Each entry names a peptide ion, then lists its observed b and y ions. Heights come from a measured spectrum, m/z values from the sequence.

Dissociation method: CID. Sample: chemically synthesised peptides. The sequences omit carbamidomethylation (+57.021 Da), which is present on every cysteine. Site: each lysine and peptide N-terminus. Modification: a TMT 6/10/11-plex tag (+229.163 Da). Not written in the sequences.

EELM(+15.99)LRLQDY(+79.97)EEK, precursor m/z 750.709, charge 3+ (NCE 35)
peak 359.213 I=4 b1
peak 376.276 I=18 y1
peak 488.255 I=9 b2
peak 496.712 I=1 y5^2
peak 505.318 I=10 y2
peak 509.284 I=18 b6^2
peak 560.742 I=2 y6^2
peak 565.826 I=7 b7^2
peak 601.339 I=7 b3
peak 617.284 I=3 y7^2
peak 629.855 I=19 b8^2
peak 634.361 I=8 y3
peak 687.368 I=100 b9^2
peak 695.334 I=8 y8^2
peak 808.883 I=3 b10^2
peak 825.394 I=4 y10^2
peak 861.459 I=4 b5
peak 873.405 I=11 b11^2
peak 877.391 I=45 y4
peak 881.936 I=7 y11^2
peak 937.926 I=12 b12^2
peak 946.457 I=6 y12^2
peak 992.418 I=16 y5
peak 1017.560 I=2 b6
peak 1233.560 I=8 y7
peak 1373.730 I=1 b9

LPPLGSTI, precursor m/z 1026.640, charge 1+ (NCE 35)
peak 343.254 I=4 b1
peak 440.307 I=1 b2
peak 587.340 I=4 y6
peak 650.444 I=3 b4
peak 684.393 I=100 y7
peak 707.465 I=3 b5
peak 794.497 I=4 b6
peak 895.545 I=13 b7

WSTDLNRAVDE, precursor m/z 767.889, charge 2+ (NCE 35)
peak 416.250 I=3 b1
peak 503.282 I=1 b2
peak 551.796 I=3 b7^2
peak 587.314 I=3 b8^2
peak 604.329 I=1 b3
peak 636.849 I=8 b9^2
peak 694.362 I=100 b10^2
peak 703.337 I=15 y6
peak 719.356 I=28 b4
peak 816.421 I=19 y7
peak 832.440 I=2 b5
peak 931.448 I=1 y8
peak 946.483 I=2 b6
peak 1032.496 I=1 y9
peak 1119.528 I=5 y10